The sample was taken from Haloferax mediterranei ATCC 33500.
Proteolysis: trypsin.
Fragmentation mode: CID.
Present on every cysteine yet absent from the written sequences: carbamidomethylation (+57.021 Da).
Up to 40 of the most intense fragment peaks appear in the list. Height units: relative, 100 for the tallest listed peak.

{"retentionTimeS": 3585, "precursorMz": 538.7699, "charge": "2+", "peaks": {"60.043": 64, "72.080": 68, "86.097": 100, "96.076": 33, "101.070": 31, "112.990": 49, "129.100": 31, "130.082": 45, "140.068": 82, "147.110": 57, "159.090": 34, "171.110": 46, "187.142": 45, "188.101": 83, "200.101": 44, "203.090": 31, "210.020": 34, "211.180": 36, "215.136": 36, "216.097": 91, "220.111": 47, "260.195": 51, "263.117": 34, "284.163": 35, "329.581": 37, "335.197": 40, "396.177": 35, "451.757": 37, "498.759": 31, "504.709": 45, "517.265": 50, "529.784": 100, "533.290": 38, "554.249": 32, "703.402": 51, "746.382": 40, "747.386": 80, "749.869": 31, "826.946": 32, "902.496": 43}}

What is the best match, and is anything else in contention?
[Carbamyl]-MAQGLSADIK (confidence 85%) / another sequence or form (confidence 15%)

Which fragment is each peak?
86.097: Imm-L/I, 147.110: y(1), 260.195: y(2), 703.402: y(7), 902.496: y(9), 533.290: y(5), 451.757: y(9)++, 101.070: Imm-Q

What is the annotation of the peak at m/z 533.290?
m/z 533.290 is labelled y(5), which refers to the last 5 residues (SADIK), charge 1+.